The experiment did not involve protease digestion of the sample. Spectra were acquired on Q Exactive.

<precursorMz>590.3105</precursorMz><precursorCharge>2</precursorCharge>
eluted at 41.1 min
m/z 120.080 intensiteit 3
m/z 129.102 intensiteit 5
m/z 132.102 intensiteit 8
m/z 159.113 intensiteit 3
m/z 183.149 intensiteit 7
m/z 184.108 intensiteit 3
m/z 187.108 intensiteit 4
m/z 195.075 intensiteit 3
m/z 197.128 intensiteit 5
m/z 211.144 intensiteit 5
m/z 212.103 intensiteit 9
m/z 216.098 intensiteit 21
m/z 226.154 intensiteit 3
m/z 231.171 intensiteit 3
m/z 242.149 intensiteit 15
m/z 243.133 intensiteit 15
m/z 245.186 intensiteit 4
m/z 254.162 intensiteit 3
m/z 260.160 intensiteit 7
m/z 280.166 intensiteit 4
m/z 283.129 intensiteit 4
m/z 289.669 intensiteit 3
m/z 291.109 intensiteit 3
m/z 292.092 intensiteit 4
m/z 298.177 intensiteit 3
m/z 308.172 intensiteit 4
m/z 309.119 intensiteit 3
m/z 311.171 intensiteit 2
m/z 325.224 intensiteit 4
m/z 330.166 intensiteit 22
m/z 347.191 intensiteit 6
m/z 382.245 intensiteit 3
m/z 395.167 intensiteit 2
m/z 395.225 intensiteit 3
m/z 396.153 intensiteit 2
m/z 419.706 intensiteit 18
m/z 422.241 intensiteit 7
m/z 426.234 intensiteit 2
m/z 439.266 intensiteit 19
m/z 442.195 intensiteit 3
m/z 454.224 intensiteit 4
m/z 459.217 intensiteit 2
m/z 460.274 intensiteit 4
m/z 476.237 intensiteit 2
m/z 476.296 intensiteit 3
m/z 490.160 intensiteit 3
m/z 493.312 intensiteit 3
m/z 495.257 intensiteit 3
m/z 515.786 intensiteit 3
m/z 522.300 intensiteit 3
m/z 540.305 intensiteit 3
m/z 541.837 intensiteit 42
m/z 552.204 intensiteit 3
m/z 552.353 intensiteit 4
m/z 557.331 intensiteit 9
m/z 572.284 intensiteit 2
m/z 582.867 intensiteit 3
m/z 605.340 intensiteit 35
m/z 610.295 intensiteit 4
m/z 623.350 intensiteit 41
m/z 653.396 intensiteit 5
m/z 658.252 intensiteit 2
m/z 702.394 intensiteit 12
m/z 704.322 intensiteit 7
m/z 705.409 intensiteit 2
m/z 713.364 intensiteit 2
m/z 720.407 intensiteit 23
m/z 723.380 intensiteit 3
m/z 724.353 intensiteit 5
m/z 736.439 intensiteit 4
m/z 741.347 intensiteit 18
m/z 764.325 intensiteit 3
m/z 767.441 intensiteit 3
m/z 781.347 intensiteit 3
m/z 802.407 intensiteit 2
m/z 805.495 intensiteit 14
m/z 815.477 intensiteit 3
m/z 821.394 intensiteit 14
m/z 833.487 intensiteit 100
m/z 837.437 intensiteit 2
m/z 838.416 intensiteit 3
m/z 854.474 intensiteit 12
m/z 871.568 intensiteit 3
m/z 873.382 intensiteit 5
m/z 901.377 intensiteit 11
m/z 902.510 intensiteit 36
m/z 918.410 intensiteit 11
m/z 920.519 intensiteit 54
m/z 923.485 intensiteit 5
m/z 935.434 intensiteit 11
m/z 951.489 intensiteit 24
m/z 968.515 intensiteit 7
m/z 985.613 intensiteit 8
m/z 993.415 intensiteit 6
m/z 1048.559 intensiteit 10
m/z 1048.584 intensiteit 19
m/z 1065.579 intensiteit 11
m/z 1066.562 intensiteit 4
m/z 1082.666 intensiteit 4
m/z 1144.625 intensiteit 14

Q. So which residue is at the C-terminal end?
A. Leucine or isoleucine, i.e. L/I.

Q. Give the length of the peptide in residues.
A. It contains 11 residues.

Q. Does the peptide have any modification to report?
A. None.

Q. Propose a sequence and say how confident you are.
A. NPNSNTLGHIL
Est. probability: 99%

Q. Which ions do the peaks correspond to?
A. 951.49 (y(9)-NH3) | 439.27 (y(4)) | 741.35 (b(7)) | 854.47 (y(8)) | 1065.58 (y(10)) | 935.43 (b(9)) | 918.41 (b(9)-NH3) | 212.10 (b(2)) | 132.10 (y(1)) | 968.52 (y(9)) | 653.40 (y(6)) | 245.19 (y(2)) | 552.35 (y(5)) | 195.08 (b(2)-NH3) | 184.11 (a(2)) | 309.12 (b(3)-NH3) | 382.25 (y(3)) | 781.35 (b(8)-NH3) | 767.44 (y(7)) | 459.22 (b(9)-H2O++) | 395.17 (b(4)-H2O) | 396.15 (b(4)-NH3)

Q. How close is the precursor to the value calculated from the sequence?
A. The calculated m/z equals 590.3095; accordingly, the error equals +1.7 ppm.

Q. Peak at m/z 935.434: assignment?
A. Assignment for m/z 935.434: b(9), i.e. the first 9 residues (NPNSNTLGH), charge 1+.